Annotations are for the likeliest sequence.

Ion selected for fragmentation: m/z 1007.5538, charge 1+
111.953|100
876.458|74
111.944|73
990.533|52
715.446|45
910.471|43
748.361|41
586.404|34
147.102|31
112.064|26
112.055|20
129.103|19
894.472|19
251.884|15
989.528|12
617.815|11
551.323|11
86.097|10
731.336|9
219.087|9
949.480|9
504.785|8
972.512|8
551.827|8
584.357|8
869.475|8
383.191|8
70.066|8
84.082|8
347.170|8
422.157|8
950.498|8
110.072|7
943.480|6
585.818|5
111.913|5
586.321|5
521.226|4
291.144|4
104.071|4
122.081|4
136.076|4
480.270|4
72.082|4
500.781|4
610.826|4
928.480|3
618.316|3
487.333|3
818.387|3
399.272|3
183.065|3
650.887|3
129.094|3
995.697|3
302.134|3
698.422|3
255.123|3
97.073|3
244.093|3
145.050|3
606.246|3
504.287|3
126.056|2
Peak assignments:
y4	487.333
y5	586.404
y6	715.446
b3	422.157
b4	521.226
b6	748.361
b7	876.458
y6-NH3	698.422
b6-NH3	731.336
p-H2O	989.528
p-NH3	990.533
V immonium	72.082
K-NH3 immonium	84.082
L/I immonium	86.097
Y immonium	136.076
Rank 1: YEEVARKL, probability 0.99
Molecular formula: C45H74N12O14 | Error: +1.8 ppm | Cleavages seen: 5 of 7 | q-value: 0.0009 | Residues whose order the peaks leave open: Y1-E2, A5-R6

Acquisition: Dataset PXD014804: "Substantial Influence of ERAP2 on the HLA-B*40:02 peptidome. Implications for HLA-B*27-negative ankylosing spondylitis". Material from Homo sapiens was analysed. Sample conditions: strain: HMy2.C1R transfected with HLA-B*40:02; material: B lymphoblastoid cells; extract: HLA class I-bound peptides (W6/32 immunoaffinity, acid elution). The workflow contained no protease digestion step. Spectra from Q Exactive, fragmentation method HCD.